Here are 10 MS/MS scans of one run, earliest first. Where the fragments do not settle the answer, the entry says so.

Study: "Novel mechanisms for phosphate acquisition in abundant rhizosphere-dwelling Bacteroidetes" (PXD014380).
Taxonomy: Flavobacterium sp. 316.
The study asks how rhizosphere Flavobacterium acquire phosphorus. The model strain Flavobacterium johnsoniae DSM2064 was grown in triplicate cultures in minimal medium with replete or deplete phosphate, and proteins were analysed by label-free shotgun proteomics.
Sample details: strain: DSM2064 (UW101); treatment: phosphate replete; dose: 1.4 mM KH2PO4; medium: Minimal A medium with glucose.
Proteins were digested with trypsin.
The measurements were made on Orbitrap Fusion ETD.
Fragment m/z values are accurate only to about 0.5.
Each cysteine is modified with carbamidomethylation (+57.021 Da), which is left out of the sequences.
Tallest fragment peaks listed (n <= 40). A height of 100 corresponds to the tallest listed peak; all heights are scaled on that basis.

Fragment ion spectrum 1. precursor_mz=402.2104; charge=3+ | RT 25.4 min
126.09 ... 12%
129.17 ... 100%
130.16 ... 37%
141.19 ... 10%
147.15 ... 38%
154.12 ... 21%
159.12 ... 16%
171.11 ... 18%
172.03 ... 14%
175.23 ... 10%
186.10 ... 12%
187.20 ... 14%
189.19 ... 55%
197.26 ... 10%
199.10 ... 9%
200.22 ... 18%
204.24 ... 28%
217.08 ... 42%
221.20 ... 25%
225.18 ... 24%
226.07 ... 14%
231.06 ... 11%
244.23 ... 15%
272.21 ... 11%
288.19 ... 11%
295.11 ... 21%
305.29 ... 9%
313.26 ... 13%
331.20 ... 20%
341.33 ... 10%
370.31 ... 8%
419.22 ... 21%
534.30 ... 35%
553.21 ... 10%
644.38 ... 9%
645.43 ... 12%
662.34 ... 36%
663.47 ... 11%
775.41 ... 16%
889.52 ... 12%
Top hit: VSENLKDNTGK, 0.99
Modifications: none | Precursor mass error: -0.1 ppm | Measured neutral mass: 1203.609 Da
Fragment annotation:
129.17  y1-H2O
147.15  y1
159.12  a2
187.20  b2
204.24  y2
272.21  b5++
288.19  a3 or y3-NH3
305.29  y3
419.22  y4
534.30  y5
553.21  y10++
644.38  y6-H2O
662.34  y6
663.47  y6 isotope
775.41  y7
889.52  y8

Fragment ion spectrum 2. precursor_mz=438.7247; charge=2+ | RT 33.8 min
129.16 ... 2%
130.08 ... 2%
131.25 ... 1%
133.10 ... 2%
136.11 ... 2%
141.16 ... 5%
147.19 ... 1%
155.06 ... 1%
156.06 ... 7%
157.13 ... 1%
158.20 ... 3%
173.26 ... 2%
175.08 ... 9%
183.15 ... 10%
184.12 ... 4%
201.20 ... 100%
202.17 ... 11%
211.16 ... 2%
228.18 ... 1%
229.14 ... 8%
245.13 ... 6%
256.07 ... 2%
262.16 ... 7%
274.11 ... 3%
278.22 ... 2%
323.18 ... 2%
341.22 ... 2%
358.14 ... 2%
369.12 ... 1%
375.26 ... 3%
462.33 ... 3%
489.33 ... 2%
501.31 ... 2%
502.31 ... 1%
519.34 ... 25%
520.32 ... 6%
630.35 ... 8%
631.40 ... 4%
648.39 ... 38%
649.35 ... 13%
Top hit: DIEGSLSR, 0.99
Modifications: none | Precursor mass error: -0.0 ppm | Measured neutral mass: 875.435 Da
Fragment annotation:
158.20  y1-NH3
175.08  y1
201.20  a2
229.14  b2
245.13  y2-NH3
262.16  y2
358.14  b3
375.26  y3
462.33  y4
519.34  y5
520.32  y5 isotope
630.35  y6-H2O
648.39  y6
649.35  y6 isotope

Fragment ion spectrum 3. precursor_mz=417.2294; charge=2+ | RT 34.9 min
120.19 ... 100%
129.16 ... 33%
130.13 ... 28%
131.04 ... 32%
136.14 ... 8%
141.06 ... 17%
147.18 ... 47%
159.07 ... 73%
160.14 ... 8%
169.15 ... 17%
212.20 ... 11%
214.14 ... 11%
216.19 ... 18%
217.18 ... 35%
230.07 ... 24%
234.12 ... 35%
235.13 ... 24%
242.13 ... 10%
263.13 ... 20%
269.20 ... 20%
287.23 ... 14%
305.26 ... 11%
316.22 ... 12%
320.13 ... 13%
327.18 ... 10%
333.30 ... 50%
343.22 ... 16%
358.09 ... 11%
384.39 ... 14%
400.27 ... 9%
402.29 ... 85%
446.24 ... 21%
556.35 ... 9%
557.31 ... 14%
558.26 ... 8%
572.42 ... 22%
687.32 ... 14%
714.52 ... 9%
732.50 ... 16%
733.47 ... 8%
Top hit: TGTQLWK, 0.99
Modifications: none | Precursor mass error: -0.1 ppm | Measured neutral mass: 832.444 Da
Fragment annotation:
129.16  y1-H2O
131.04  a2
141.06  b2-H2O
147.18  y1
242.13  b3-H2O
316.22  y2-NH3
333.30  y2
446.24  y3
557.31  y4-NH3
687.32  b6
732.50  y6
733.47  y6 isotope

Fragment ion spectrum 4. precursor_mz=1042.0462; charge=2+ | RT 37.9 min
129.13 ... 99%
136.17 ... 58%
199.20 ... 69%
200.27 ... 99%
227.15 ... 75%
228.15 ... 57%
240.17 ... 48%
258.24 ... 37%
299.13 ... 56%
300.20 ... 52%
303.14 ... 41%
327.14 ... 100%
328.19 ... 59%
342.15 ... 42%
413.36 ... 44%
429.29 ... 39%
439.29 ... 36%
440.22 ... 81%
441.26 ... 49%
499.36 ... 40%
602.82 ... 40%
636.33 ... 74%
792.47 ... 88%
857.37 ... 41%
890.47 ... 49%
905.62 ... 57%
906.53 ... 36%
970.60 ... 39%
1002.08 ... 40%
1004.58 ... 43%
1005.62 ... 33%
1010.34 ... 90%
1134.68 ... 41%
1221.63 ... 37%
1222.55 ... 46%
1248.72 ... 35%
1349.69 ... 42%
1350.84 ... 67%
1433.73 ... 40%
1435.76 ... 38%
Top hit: ILADEKTDEVLGVHM[Oxidation]IGAR, 0.60
Measured neutral mass: 2082.078 Da
Fragment annotation:
199.20  a2
227.15  b2
303.14  y3
413.36  b4

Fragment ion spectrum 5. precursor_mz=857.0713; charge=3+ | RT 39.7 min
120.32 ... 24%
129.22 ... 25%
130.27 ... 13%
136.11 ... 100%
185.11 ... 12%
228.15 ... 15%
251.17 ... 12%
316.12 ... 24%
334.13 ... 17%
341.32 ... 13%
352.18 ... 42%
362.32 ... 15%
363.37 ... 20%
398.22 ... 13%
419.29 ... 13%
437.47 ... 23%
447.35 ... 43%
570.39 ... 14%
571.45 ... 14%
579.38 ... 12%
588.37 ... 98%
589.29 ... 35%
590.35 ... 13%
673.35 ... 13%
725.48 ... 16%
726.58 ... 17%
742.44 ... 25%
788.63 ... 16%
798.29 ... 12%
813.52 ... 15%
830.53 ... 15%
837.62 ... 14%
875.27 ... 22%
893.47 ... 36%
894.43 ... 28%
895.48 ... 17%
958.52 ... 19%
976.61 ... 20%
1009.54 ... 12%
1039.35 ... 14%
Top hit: LTHLNYSFYGTTYDPAHPENTK, 0.90
Modifications: none | Precursor mass error: -0.0 ppm | Measured neutral mass: 2568.192 Da
Fragment annotation:
120.32  imm F
129.22  y1-H2O
136.11  imm Y
352.18  b3
362.32  y3
363.37  y6++
447.35  y8++ or b4-H2O
570.39  b9++ or y5-H2O
579.38  b5
588.37  y5
589.29  y5 isotope
725.48  y6
742.44  b6
788.63  y14-H2O++
893.47  y8
958.52  b8-H2O
976.61  b8

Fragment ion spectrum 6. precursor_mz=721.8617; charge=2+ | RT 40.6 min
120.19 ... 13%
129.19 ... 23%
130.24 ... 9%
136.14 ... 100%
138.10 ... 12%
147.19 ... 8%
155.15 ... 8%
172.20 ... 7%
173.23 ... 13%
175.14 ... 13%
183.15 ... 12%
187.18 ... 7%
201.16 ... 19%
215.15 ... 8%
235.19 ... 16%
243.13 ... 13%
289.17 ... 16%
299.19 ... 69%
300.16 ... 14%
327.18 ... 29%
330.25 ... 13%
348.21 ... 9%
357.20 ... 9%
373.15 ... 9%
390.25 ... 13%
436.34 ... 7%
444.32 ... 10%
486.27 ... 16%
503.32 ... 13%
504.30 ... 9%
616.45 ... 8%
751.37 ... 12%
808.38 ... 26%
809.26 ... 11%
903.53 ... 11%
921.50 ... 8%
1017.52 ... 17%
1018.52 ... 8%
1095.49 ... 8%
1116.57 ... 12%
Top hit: YYVNGTEILNEK, 0.99
Modifications: none | Precursor mass error: -0.0 ppm | Measured neutral mass: 1441.709 Da
Fragment annotation:
129.19  y1-H2O
147.19  y1
299.19  a2
327.18  b2
373.15  y6++ or y3-NH3
390.25  y3
486.27  y4-NH3
503.32  y4
616.45  y5
903.53  y8
1017.52  y9
1018.52  y9 isotope
1116.57  y10

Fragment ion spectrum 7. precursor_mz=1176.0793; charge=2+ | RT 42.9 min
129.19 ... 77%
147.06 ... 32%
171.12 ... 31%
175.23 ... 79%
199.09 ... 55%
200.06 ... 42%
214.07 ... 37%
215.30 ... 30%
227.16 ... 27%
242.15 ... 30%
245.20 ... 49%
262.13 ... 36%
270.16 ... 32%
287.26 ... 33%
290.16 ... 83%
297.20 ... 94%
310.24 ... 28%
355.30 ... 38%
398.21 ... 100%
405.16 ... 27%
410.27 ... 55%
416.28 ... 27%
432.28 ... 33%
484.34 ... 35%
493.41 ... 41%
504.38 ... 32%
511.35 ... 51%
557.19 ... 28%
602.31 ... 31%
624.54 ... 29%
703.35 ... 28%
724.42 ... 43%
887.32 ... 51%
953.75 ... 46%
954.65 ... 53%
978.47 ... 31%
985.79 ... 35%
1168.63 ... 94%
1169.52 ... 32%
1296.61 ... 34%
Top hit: TPAQLISDNDKPLAYGYVDDR, 0.99
Modifications: none | Precursor mass error: -0.0 ppm | Measured neutral mass: 2350.144 Da
Fragment annotation:
171.12  a2
175.23  y1
199.09  b2
242.15  a3
270.16  b3
290.16  y2
398.21  b4
405.16  y3
493.41  b5-H2O
504.38  y4
511.35  b5
624.54  b6
724.42  y6
887.32  y7
1168.63  y10
1169.52  y10 isotope
1296.61  y11

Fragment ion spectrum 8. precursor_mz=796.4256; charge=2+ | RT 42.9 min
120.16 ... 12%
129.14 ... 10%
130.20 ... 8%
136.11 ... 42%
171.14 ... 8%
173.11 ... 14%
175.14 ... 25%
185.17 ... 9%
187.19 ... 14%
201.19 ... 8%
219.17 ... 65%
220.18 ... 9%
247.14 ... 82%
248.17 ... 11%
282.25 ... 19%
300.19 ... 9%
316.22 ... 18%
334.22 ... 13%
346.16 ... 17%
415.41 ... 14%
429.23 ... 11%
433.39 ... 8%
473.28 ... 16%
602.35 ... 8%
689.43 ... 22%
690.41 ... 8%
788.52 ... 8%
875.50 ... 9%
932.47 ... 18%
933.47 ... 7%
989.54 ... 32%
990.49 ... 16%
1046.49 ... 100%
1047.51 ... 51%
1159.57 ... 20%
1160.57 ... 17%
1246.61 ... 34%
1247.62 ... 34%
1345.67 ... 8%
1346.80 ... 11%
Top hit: VFVSLGGGSVSEGGAIR, 0.99
Modifications: none | Precursor mass error: +0.0 ppm | Measured neutral mass: 1590.837 Da
Fragment annotation:
120.16  imm F
175.14  y1
219.17  a2
247.14  b2
346.16  b3
429.23  y9-H2O++
433.39  b4
473.28  y5
602.35  y6
689.43  y7
690.41  y7 isotope
788.52  y8
875.50  y9
932.47  y10
933.47  y10 isotope
989.54  y11
1046.49  y12
1047.51  y12 isotope
1159.57  y13
1160.57  y13 isotope
1246.61  y14
1345.67  y15

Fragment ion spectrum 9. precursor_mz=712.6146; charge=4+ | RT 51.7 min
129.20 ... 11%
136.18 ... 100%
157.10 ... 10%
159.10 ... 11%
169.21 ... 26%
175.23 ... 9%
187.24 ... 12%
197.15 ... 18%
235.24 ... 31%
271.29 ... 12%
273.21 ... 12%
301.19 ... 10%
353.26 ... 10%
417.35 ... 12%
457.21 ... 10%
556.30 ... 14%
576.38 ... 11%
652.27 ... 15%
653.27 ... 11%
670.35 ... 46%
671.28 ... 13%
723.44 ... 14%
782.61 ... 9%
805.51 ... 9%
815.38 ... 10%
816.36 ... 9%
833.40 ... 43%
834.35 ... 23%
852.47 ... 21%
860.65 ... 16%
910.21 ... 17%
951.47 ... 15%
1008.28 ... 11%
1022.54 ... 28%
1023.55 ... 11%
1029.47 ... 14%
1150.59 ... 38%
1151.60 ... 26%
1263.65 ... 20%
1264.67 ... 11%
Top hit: HPSYANYPVVGVNWIQAVEFSKWR, 0.99
Modifications: none | Precursor mass error: +0.0 ppm | Measured neutral mass: 2846.429 Da
Fragment annotation:
136.18  imm Y
157.10  y1-H2O
159.10  imm W
175.23  y1
235.24  b2
417.35  b7++
457.21  a4
556.30  b5
576.38  y4
652.27  b6-H2O
670.35  b6
671.28  b6 isotope
723.44  y5
782.61  y12++
815.38  b7-H2O
833.40  b7
834.35  b7 isotope
852.47  y6
860.65  y14++
910.21  y15++
951.47  y7
1008.28  y17++
1022.54  y8
1023.55  y8 isotope
1029.47  b9
1150.59  y9
1151.60  y9 isotope
1263.65  y10 or y21++

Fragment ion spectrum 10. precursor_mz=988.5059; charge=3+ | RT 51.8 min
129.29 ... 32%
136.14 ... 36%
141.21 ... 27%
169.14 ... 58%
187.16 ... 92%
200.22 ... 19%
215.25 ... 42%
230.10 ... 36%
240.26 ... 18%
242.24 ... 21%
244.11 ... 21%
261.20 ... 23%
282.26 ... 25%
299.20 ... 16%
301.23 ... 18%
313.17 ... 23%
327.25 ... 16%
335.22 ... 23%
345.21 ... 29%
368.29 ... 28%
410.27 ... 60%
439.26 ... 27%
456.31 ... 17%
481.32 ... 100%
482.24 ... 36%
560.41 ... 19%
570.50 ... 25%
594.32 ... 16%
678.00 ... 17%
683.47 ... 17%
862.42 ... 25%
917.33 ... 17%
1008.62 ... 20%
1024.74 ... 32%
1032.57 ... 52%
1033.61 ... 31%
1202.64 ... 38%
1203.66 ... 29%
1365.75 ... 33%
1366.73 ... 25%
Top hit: TITQDQTQPAAQAMLYGIGLTEEDLKK, 0.60
Measured neutral mass: 2962.496 Da
Fragment annotation:
136.14  imm Y
187.16  a2
215.25  b2
299.20  b3-NH3
678.00  b13++
683.47  y12++ or y19+++
862.42  y7
917.33  y25+++
1024.74  y19++
1032.57  y9
1033.61  y9 isotope
1202.64  y11
1203.66  y11 isotope
1365.75  y12
1366.73  y12 isotope